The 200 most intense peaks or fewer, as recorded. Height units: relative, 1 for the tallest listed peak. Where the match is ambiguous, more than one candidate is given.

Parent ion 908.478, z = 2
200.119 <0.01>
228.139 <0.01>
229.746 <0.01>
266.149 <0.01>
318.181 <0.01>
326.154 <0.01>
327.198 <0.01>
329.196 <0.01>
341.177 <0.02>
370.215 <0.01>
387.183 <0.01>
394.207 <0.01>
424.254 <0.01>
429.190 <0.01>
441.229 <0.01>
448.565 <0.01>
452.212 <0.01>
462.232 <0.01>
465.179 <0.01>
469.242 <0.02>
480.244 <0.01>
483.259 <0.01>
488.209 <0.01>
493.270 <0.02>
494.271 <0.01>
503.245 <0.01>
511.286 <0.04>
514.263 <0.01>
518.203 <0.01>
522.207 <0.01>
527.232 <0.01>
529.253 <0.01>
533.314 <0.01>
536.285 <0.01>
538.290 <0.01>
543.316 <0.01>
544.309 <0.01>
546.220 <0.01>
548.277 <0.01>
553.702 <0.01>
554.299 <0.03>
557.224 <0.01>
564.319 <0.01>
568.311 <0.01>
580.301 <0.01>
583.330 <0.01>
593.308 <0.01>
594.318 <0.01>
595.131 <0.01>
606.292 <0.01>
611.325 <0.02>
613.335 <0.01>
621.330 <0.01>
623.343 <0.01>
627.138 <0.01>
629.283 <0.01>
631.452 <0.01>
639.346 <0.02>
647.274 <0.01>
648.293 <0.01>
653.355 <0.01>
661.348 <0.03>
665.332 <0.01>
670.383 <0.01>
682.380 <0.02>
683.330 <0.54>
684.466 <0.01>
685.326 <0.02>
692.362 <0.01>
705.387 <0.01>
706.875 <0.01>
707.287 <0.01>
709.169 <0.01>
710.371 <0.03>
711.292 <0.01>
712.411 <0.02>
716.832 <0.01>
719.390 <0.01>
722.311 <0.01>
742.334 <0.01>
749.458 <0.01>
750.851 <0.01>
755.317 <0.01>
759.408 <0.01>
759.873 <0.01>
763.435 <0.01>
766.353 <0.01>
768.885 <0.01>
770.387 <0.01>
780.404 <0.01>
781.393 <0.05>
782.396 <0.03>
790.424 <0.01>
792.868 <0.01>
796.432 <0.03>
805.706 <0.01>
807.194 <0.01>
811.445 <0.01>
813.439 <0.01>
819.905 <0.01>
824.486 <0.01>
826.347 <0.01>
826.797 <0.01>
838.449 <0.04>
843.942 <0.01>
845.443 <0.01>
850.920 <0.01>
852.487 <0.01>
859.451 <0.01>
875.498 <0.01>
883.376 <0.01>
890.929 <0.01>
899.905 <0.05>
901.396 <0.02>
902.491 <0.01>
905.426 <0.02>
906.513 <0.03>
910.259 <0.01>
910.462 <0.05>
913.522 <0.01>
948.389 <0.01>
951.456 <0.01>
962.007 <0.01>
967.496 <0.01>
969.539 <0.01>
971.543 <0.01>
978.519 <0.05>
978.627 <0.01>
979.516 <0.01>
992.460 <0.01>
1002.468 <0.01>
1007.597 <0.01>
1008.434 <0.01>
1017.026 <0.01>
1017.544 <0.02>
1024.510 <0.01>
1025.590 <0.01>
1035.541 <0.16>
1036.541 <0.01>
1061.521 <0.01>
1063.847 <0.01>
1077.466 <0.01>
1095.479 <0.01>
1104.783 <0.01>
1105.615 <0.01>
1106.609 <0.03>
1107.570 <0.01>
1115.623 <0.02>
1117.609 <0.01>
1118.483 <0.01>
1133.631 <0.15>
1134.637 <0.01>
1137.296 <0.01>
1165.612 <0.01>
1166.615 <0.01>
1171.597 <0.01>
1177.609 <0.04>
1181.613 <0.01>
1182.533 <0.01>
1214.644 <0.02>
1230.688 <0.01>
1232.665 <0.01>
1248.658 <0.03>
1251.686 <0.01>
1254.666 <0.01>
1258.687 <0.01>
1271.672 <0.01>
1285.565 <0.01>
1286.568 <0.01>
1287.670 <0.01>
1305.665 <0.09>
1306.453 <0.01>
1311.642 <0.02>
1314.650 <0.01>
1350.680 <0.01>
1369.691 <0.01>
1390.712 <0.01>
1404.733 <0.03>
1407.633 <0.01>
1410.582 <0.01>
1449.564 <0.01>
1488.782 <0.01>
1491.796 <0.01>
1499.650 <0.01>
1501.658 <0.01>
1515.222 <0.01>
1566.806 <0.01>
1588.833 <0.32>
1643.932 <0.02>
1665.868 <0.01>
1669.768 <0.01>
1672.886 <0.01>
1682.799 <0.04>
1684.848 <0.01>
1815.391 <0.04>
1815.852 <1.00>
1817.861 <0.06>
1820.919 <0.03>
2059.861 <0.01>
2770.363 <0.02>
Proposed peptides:
  VQPSVGAAAGPVVPPC[Carbamidomethyl]PGR 99%
Modifications: carbamidomethylation on C16 | Backbone bonds with an ion: 12 of 18 | Cleavage: one end was not made by the enzyme | Order not shown by the fragments: V1-Q2, P11-V13, P15-C16, P17-R19
Peak identities: 329.196 = y3, 394.207 = b4-H2O, 483.259 = int PSVGAA, 493.270 = b5-H2O, 494.271 = b5-H2O iso1, 511.286 = b5, 568.311 = b6, 621.330 = b7-H2O, 639.346 = b7, 683.330 = y6, 692.362 = b8-H2O, 710.371 = b8, 838.449 = b10, 978.519 = y9, 979.516 = y9 iso1, 1017.544 = b12-NH3, 1035.541 = y10, 1036.541 = y10 iso1, 1115.623 = b13-H2O, 1133.631 = b13, 1134.637 = b13 iso1, 1177.609 = y12, 1230.688 = b14, 1248.658 = y13, 1305.665 = y14, 1404.733 = y15, 1491.796 = y16, 1566.806 = b17-H2O, 1588.833 = y17

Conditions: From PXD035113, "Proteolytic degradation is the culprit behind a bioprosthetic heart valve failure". Source species: Homo sapiens. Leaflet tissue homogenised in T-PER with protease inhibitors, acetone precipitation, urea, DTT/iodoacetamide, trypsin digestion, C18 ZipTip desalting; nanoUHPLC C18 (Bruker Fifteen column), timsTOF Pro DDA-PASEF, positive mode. The protein sample was treated with trypsin for digestion.